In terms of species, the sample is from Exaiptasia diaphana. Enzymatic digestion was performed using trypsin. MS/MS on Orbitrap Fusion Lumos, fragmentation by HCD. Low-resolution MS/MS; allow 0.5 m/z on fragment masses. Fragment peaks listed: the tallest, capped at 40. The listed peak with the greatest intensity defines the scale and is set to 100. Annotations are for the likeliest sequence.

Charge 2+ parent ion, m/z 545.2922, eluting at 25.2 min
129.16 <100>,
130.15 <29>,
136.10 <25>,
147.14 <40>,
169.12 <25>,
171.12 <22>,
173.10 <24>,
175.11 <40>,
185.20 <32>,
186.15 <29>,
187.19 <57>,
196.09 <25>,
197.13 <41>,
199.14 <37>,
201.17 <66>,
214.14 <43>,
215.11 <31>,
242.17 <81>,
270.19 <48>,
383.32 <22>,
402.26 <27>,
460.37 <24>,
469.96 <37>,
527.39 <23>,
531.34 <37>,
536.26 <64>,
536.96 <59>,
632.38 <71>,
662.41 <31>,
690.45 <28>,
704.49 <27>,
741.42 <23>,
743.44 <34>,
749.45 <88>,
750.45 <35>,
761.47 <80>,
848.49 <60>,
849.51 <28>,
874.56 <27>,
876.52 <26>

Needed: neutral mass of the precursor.
From (m/z − 1.00728) × 2 we get 1088.570 Da.

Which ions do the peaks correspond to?
y1 = 147.14, y4 = 460.37, y6 = 662.41, y7 = 749.45, y8 = 848.49, b2 = 242.17, y1-H2O = 129.16, b7-H2O = 741.42, a2 = 214.14, p-H2O 2+ = 536.26, y7 iso1 = 750.45, y8 iso1 = 849.51

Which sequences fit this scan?
QLVSSDELAK
Probability correct: 98%
Lower-ranked matches: none

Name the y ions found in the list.
y1, y4, y6, y7 and y8.

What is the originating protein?
Spectrin alpha chain (A0A913XIN2), residues 1307 to 1316.

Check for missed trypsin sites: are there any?
No missed cleavages.

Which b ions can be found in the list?
b2.